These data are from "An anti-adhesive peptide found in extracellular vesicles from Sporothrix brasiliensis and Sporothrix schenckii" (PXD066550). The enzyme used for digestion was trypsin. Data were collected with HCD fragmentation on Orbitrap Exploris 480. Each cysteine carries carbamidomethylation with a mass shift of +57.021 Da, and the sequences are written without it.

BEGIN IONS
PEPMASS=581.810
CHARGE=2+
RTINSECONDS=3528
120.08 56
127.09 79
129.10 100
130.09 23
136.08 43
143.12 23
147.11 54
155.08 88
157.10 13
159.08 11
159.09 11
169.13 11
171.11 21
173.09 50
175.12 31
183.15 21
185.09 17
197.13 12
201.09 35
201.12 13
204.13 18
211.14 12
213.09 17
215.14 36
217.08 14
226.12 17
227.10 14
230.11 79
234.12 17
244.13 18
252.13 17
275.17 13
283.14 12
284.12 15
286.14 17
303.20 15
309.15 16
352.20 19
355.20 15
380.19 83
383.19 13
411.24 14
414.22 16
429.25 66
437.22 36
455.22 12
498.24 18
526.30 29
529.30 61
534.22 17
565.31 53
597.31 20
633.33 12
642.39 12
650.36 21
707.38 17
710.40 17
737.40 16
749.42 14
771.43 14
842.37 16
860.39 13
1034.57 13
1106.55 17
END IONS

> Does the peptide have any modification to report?
Negative.

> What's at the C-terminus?
It is lysine (K).

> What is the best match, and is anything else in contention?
{"LGDAVGLEFNK": "99%"}

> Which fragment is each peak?
120.08 -> imm(F), 129.10 -> y1-H2O, 130.09 -> y1-NH3, 143.12 -> a2, 147.11 -> y1, 171.11 -> b2, 244.13 -> y2-NH3, 286.14 -> b3, 633.33 -> y5-NH3, 650.36 -> y5, 707.38 -> y6, 737.40 -> b8-H2O

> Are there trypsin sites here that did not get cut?
Count: 0.